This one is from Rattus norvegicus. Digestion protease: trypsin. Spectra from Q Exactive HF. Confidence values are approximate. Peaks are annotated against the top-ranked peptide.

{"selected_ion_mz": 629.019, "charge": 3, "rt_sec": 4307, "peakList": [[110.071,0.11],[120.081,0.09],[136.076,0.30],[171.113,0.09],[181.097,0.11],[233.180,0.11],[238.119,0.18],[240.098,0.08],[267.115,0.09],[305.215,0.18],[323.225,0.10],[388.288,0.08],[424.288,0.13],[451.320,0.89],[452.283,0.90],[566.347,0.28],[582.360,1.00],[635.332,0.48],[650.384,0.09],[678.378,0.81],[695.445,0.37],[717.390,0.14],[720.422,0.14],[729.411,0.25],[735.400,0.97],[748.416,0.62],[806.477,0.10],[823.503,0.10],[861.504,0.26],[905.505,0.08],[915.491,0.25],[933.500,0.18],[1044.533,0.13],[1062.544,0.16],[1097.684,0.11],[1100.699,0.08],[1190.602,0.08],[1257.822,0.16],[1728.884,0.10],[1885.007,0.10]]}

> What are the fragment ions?
451.320 -> y1 | 582.360 -> y2 | 695.445 -> y3 | 823.503 -> y4 | 717.390 -> y10++ | 452.283 -> b1 | 678.378 -> b3 | 735.400 -> b4 | 933.500 -> b6 | 1062.544 -> b7 | 1190.602 -> b8 | 806.477 -> y4-NH3 | 915.491 -> b6-H2O | 1044.533 -> b7-H2O | 424.288 -> a1 | 650.384 -> a3 | 905.505 -> a6 | 120.081 -> imm(F) | 305.215 -> intact tag

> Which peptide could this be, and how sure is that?
[TMTpro]-FPEGPTEQLMK[TMTpro]
Probability: 0.99

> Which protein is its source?
Bifunctional epoxide hydrolase 2 (Ephx2, P80299), residues 45 to 55.

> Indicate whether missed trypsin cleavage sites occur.
No missed cleavages.

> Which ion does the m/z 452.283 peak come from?
mz=452.283; ion=b1; description=the first residue (F), charge 1+